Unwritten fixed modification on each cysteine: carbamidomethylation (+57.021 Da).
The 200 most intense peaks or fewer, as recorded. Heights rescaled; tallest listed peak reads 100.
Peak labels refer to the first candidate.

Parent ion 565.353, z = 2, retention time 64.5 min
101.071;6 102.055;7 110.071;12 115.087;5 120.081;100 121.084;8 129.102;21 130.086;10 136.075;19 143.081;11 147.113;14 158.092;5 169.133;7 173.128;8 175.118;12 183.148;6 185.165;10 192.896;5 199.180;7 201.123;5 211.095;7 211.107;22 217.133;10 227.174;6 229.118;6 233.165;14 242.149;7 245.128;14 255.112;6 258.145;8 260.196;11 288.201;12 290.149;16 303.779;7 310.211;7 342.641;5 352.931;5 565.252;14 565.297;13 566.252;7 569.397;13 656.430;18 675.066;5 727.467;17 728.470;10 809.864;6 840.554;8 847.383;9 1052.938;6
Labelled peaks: 147.113 y1 +K; 260.196 y2 +L; 569.397 y5 +PLV; 656.430 y6 +S; 727.467 y7 +A; 840.554 y8 +L; 143.081 b2 +AA; 290.149 b3 +F; 129.102 y1-H2O; 130.086 y1-NH3; 115.087 a2; 310.211 internal-PLV; 120.081 Imm-F; 121.084 Imm-F isotope; 728.470 y7 isotope
Peptide call: AAFLASPLVLK
Assignment confidence: 0.99
Modified residues: none
Chemical formula: C55H92N12O13
Calculated mass: 1128.6907 Da
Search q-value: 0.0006
Source protein: Sister chromatid cohesion protein PDS5 homolog A-like isoform X1 (LOC116287800, A0A6P8H471)
Protein positions: 39-49
Measured neutral mass: 1128.691 Da

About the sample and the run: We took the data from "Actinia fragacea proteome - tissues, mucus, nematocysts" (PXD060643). Sample species: Actinia fragacea. Conditions of this sample: material: nematocysts; extract: SDT buffer protein extract, trypsin digest. Proteolysis: trypsin. Tandem mass spectra were obtained on Q Exactive HF.